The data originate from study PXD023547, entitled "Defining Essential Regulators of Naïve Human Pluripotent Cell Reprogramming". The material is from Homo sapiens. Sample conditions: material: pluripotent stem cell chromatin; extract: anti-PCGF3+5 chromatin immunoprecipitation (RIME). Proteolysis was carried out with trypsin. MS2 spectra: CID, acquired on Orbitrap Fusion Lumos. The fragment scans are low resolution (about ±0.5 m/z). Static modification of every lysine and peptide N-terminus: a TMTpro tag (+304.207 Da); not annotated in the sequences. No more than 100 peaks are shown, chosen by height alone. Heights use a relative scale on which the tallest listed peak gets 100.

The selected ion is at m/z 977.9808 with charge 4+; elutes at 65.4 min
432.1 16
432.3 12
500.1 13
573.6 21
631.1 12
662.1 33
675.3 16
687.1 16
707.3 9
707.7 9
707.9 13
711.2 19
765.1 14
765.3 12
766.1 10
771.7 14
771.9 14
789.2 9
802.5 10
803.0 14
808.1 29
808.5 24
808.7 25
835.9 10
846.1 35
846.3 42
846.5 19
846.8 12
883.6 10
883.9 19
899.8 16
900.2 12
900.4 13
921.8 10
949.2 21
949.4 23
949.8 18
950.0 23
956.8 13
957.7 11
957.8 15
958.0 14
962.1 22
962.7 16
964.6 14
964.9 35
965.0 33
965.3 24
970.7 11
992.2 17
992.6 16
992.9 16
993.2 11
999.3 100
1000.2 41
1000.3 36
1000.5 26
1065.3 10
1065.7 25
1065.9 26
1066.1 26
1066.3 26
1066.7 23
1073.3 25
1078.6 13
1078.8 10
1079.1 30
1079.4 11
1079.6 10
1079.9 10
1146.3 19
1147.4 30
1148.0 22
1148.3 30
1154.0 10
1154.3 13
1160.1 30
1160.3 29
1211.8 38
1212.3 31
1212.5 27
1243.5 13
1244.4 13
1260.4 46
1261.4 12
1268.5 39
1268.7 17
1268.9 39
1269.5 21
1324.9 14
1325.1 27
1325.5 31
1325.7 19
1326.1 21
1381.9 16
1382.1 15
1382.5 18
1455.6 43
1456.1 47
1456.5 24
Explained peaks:
m/z 432.1: y3 +EQR
m/z 675.3: y5 +NE
m/z 1146.3: y9
m/z 1260.4: y10 +N
m/z 808.7: y13^2 +EIL
m/z 707.7: b7^2
m/z 771.9: b8^2 +E
m/z 900.2: b10^2 +QQ
m/z 992.6: b12^2 +NA
m/z 1066.1: b13^2 +F
m/z 1211.8: b15^2 +YE
m/z 1268.5: b16^2 +I
m/z 1325.5: b17^2 +L
m/z 1382.5: b18^2 +N
m/z 1456.1: b19^2 +M[+15.9949]
m/z 999.3: y16^2 or y8
m/z 1261.4: y10 13C
First choice: ADN[+0.9840]NFNKEQQNAFYEILNM[+15.9949]PNLNEEQR [very low] / ADNN[+0.9840]FNKEQQNAFYEILNM[+15.9949]PNLNEEQR [very low] / ADNNFN[+0.9840]KEQQNAFYEILNM[+15.9949]PNLNEEQR [very low]
Localization is not certain.
From protein: Immunoglobulin G-binding protein A (spa, P38507)
Protein's organism: Staphylococcus aureus